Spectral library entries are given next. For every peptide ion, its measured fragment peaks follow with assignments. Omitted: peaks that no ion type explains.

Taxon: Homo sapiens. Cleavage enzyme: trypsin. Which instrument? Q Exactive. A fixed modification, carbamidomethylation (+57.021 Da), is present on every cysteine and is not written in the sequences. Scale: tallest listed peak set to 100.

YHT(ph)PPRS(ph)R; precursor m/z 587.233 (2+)
175.120  11 y1+
273.136  9 a2+
301.130  100 b2+
384.167  39 b3-H3PO4+
482.144  13 b3+
497.299  8 y4-H3PO4+
594.347  72 y5-H3PO4+
Certainty: secure, 99%

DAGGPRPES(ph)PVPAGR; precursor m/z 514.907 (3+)
159.076  54 a2+
169.097  6 internal-PA
175.119  23 y1+
187.071  22 b2+
200.619  18 y4++
215.114  4 y2-NH3+
226.120  4 internal-PAG
244.092  5 b3+
301.114  7 b4+
303.178  13 y3+
368.203  5 internal-GGPR
383.204  14 y4-NH3+
400.230  90 y4+
473.722  5 b10-H3PO4++
572.817  22 y11-H3PO4++
596.350  14 y6+
601.328  8 y12-H3PO4++
629.837  100 y13-H3PO4++
849.393  15 b9-H3PO4+
Certainty: secure, 99%

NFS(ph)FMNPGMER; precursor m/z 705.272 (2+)
120.081  39 imm(F)
234.124  34 a2+
245.093  6 b2-NH3+
262.119  10 b2+
331.138  36 b3-H3PO4+
492.226  7 y4+
589.275  100 y5+
703.319  47 y6+
834.358  46 y7+
981.418  56 y8+
1050.448  50 y9-H3PO4+
Certainty: secure, 99%